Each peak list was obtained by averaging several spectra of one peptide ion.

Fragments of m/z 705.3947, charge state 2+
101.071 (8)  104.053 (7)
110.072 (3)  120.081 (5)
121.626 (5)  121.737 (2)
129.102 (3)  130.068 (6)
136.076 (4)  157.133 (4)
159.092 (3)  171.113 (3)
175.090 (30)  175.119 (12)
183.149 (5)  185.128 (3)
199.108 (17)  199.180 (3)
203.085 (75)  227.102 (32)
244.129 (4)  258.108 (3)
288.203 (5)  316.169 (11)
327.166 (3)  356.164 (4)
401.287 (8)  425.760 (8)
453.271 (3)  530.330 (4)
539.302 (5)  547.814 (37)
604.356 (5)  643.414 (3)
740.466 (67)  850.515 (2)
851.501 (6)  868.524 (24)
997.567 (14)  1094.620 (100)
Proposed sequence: MAIPEQPLEILR (firm)
PTMs: none
Theoretical neutral mass: 1408.7748 Da
Backbone bonds with an ion: 10 of 11
Protein's organism: Escherichia coli
Stretches of unproven order: M1-A2
Assignments:
| m/z | ion |
|---|---|
| 101.071 | immonium Q |
| 104.053 | immonium M |
| 157.133 | internal-AI-CO |
| 175.090 | a2 |
| 175.119 | y1 |
| 185.128 | internal-AI |
| 199.108 | internal-PE-CO |
| 203.085 | b2 |
| 227.102 | internal-PE |
| 258.108 | internal-EQ |
| 288.203 | y2 |
| 316.169 | b3 |
| 401.287 | y3 |
| 425.760 | y7-H2O^2 |
| 453.271 | internal-PLEI |
| 530.330 | y4 |
| 539.302 | y9-NH3^2 |
| 547.814 | y9^2 |
| 604.356 | y10^2 |
| 643.414 | y5 |
| 740.466 | y6 |
| 850.515 | y7-H2O |
| 851.501 | y7-NH3 |
| 868.524 | y7 |
| 997.567 | y8 |
| 1094.620 | y9 |

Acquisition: Organism of origin: Escherichia coli. Fragmentation type: HCD.